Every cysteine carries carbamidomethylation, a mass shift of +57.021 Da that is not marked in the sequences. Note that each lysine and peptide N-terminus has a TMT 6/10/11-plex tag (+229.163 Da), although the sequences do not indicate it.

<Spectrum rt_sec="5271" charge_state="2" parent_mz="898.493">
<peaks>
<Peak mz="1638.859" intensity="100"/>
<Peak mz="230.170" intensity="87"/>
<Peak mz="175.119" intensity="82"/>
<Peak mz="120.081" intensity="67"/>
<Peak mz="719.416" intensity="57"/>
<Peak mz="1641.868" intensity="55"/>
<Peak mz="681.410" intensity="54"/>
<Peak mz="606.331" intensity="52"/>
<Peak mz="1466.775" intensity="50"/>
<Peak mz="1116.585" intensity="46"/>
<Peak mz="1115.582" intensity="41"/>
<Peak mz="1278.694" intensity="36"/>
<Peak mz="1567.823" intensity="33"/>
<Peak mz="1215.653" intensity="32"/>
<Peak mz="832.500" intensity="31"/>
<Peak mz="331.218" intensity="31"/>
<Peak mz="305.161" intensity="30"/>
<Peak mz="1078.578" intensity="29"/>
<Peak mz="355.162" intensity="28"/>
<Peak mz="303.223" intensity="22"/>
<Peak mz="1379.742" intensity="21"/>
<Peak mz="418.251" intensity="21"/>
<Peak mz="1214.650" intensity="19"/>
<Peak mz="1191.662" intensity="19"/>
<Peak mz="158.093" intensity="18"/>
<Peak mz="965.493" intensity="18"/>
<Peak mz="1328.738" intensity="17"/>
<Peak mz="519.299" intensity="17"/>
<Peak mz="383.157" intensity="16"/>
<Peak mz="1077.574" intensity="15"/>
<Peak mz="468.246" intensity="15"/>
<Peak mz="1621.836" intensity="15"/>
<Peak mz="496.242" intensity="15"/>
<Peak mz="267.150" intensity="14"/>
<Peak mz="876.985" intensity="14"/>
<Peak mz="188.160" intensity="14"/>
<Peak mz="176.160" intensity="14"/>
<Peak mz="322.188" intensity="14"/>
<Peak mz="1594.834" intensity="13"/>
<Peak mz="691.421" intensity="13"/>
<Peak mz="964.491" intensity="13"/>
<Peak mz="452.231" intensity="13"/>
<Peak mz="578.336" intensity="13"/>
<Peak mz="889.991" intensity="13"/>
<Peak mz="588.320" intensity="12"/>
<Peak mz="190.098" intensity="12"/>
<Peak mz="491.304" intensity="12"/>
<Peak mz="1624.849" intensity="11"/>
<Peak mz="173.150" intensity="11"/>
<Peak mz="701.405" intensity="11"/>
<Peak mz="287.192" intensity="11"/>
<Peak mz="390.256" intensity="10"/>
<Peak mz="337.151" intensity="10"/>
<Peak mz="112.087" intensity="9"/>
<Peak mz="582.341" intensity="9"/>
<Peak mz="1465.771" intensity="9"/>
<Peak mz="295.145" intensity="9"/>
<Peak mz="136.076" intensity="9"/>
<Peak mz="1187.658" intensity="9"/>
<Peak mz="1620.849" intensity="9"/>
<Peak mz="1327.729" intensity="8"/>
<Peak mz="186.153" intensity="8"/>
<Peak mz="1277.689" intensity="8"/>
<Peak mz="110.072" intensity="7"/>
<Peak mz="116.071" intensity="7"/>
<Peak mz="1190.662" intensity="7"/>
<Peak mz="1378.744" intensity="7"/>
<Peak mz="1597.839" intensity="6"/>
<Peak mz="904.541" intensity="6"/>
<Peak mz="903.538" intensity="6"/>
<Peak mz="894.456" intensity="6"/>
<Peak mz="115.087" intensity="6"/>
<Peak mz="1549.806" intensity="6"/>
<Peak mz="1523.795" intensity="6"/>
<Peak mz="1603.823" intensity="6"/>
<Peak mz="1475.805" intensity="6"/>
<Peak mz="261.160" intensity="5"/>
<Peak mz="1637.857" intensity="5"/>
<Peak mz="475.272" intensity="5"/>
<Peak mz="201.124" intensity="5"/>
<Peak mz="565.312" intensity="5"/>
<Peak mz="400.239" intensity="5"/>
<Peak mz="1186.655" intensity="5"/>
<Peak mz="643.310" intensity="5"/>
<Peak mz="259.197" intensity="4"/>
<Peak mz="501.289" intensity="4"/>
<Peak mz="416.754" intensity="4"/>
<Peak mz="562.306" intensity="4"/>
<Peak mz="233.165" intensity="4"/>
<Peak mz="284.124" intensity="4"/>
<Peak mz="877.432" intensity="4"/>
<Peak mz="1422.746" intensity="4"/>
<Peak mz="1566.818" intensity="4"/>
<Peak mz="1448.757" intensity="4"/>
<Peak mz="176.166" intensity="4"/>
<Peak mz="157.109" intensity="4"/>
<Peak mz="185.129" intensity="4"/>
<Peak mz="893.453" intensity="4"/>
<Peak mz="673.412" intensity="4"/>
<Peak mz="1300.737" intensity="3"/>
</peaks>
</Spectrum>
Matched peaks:
175.119 y1
322.188 y2
582.341 y4
681.410 y5
893.453 y7
964.491 y8
1077.574 y9
1190.662 y10
1277.689 y11
1378.744 y12
1465.771 y13
331.218 b1
418.251 b2
519.299 b3
606.331 b4
719.416 b5
832.500 b6
903.538 b7
1115.582 b9
1214.650 b10
1327.729 b11
157.109 y1-H2O
158.093 y1-NH3
305.161 y2-NH3
452.231 y3-NH3
565.312 y4-NH3
1448.757 y13-NH3
400.239 b2-H2O
501.289 b3-H2O
588.320 b4-H2O
701.405 b5-H2O
303.223 a1
390.256 a2
491.304 a3
578.336 a4
691.421 a5
1186.655 a10
185.129 int IA
201.124 int SI
233.165 int LF-CO
261.160 int LF
267.150 int FF-CO
295.145 int FF
383.157 int AD(-h2o)DV
112.087 imm(R-NH3)
120.081 imm(F)
230.170 tag ion
904.541 b7 iso1
1116.585 b9 iso1
Peptide: TSTSIIAD(-h2o)DVLFFR, 45%; alternatively TSTSIIADD(-h2o)VLFFR, 45%
Source protein: Single-stranded DNA-binding protein, mitochondrial (mtSSB, P54622)
Organism: Drosophila melanogaster
Neutral mass: 1794.971 Da

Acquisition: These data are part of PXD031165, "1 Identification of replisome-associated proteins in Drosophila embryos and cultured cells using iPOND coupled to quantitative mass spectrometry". The sample was prepared from Drosophila melanogaster. Sample details: extract: iPOND streptavidin pull-down of EdU-labelled nascent chromatin; multiplexed conditions: EdU pulse and thymidine chase replicates. Digestion enzyme: trypsin. Fragmentation by HCD.